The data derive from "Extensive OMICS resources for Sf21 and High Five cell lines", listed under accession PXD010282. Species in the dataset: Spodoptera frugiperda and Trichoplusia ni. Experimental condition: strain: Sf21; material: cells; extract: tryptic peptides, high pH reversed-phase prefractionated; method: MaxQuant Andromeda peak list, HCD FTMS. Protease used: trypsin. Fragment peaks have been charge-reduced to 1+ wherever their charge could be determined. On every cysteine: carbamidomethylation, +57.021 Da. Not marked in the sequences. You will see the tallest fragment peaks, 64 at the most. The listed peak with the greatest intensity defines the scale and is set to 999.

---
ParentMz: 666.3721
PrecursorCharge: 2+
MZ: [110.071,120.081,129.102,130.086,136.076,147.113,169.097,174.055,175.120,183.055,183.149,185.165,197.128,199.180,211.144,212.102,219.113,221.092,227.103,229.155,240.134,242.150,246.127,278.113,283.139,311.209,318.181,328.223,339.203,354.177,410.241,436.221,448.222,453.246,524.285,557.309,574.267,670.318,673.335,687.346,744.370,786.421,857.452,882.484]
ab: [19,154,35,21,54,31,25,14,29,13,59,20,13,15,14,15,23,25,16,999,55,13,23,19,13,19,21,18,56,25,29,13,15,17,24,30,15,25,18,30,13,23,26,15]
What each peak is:
m/z 229.155: y2
m/z 328.223: y3
m/z 448.222: b4
m/z 687.346: b7
m/z 786.421: b8
m/z 857.452: b9
m/z 211.144: y2-18
m/z 670.318: b7-17
m/z 169.097: PA internal
m/z 197.128: VP internal
m/z 212.102: NP internal
m/z 219.113: AF internal
m/z 221.092: GY internal
m/z 240.134: PAA internal
m/z 242.150: AAV internal
m/z 278.113: YN internal
m/z 283.139: NPA internal
m/z 318.181: VAF internal
m/z 339.203: PAAV internal
m/z 354.177: NPAA internal
m/z 410.241: PAAVA internal
m/z 557.309: PAAVAF internal
m/z 120.081: imm. F
m/z 136.076: imm. Y
Best match: IGYNPAAVAFVPI
Confidence: 99%
Elemental formula: C65H98N14O16
Theoretical neutral mass: 1330.7285 Da
Explained intensity: 80%
Observed mass: 1330.730 Da